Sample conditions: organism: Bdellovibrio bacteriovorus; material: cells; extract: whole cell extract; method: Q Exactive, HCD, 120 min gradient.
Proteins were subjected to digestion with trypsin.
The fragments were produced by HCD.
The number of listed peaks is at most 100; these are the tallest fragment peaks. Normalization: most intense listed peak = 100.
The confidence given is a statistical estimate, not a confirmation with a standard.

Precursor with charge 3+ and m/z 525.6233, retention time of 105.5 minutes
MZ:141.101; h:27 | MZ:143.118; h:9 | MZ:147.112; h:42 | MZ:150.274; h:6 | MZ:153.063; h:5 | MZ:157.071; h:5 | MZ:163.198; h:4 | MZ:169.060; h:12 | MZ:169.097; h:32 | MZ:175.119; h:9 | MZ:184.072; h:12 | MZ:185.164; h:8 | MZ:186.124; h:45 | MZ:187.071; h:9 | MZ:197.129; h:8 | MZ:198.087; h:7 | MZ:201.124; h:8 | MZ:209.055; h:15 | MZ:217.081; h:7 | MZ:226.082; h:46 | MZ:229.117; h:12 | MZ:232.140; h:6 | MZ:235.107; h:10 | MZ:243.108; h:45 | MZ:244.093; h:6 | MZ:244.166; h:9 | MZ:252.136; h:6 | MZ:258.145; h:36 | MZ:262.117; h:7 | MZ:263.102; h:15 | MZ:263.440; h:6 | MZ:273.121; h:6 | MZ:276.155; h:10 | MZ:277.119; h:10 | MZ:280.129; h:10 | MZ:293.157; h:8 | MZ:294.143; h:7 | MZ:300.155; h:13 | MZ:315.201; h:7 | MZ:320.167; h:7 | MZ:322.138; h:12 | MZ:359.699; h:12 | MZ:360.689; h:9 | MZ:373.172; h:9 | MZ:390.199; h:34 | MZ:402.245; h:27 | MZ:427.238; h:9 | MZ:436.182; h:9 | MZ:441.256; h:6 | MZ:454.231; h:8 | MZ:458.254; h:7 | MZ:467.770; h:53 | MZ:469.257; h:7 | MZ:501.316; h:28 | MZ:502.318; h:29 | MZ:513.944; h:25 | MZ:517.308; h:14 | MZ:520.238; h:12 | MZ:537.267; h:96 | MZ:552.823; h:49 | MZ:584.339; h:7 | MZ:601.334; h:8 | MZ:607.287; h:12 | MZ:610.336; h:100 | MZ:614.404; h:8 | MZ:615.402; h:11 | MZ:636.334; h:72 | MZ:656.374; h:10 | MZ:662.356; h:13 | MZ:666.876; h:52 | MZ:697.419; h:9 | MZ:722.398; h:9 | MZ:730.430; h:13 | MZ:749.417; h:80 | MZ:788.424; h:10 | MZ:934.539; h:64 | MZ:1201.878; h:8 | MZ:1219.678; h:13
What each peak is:
147.112: y1
276.155: y2
390.199: y3
537.267: y4
636.334: y5
749.417: y6
934.539: y7
467.770: y7^2
517.308: y8^2
552.823: y9^2
1219.678: y10
610.336: y10^2
666.876: y11^2
243.108: b2
258.145: y2-H2O
373.172: y3-NH3
520.238: y4-NH3
601.334: y10-H2O^2
722.398: y12-NH3^2
226.082: b2-NH3
187.071: internal DA
201.124: internal LD-CO
229.117: internal LD
244.093: internal NE
262.117: internal FN
300.155: internal LDA
Likeliest peptide: NQLDAVK[Carbamidomethyl]LVFNEK (0.90)
Formula: C70H115N19O22
Calculated mass: 1573.8464 Da
Precursor mass error: +1.1 ppm
Bond coverage: 11 of 12
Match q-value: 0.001
Protein: DNA-directed RNA polymerase subunit beta (rpoB, Q6MJ09)
Location: 1061-1073
Measured neutral mass: 1573.848 Da
Residues the ladder does not order: N1-Q2